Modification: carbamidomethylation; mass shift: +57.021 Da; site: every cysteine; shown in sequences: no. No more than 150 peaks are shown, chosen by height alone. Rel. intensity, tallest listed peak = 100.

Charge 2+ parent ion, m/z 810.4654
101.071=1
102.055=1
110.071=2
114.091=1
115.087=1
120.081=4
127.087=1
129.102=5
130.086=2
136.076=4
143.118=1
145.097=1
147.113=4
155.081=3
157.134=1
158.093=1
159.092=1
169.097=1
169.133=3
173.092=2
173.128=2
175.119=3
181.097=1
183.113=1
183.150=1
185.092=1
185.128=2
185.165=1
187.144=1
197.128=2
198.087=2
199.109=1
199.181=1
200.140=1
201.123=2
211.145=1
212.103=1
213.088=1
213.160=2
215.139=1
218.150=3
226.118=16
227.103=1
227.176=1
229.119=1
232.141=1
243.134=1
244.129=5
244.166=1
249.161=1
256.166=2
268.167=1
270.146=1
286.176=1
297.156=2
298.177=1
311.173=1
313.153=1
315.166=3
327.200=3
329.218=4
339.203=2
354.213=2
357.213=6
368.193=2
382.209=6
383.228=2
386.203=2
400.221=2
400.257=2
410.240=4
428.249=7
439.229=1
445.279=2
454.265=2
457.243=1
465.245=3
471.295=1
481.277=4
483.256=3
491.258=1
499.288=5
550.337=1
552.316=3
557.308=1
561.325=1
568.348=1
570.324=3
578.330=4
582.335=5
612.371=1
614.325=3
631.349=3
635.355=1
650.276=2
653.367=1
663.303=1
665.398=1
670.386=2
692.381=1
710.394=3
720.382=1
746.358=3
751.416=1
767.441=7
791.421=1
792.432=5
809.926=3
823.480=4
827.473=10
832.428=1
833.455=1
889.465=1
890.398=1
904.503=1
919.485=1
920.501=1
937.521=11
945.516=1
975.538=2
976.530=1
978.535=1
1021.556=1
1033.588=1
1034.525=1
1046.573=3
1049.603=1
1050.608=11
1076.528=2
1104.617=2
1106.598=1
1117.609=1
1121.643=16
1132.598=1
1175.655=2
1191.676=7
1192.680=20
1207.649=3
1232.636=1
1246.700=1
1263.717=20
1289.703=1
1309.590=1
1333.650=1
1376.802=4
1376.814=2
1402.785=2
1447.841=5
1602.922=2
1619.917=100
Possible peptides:
1. ATALAAALNLQHNLAK, probability 0.99
Modified residues: none; Error: +0.5 ppm; Explained intensity: 64%; Bonds covered: 14 of 15; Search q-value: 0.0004; Protein: RNA helicase (LOC104238888, A0A1U7XYS9); Observed mass: 1618.916 Da
Peak annotations: y1 147.11; y2 218.15; y4 445.28; y5 582.34; y6 710.39; y7 823.48; y8 937.52; y9 1050.61; y10 1121.64; y10++ 561.33; y11 1192.68; y12 1263.72; y13 1376.80; y14 1447.84; b2 173.09; b3 244.13; b4 357.21; b5 428.25; b6 499.29; b7 570.32; b12 1175.66; b13 1289.70; b14 1402.79; y1-H2O 129.10; y1-NH3 130.09; y2-H2O 200.14; y2-NH3 201.12; y8-NH3 920.50; y9-NH3 1033.59; y10-NH3 1104.62; y12-NH3 1246.70; b2-H2O 155.08; b3-H2O 226.12; b4-H2O 339.20; b5-H2O 410.24; b6-H2O 481.28; b7-H2O 552.32; b8-H2O 665.40; a2 145.10; a4 329.22; a5 400.26; a6 471.30; p 1619.92; AL-CO internal 157.13; AL internal 185.13; ALA internal 256.17; TAL-H2O internal 268.17; TAL internal 286.18; ALAA internal 327.20; imm Q 101.07; imm H 110.07

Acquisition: Taxonomy: Nicotiana benthamiana. The study isolates plant Cajal bodies from Nicotiana benthamiana leaves by fluorescence-activated nuclei and particle sorting of coilin-GFP-labelled particles and profiles them by label-free proteomics against nuclear input and negative-control samples. TurboID proximity labelling with Cajal body proteins as baits, against free TurboID, complements the isolated proteome. The deposited runs are search-engine peak list partitions, each pooling spectra from all samples of one experiment. The sample: material: leaf nuclear fractions and isolated Cajal bodies; extract: fluorescence-activated sorted nuclei and particles, crosslink reversed; method: label-free, Orbitrap Exploris 480, top20 HCD; pooled peak list. The protease here was trypsin. Multiply charged fragments may be listed at their singly charged m/z, since the data were charge-deconvoluted.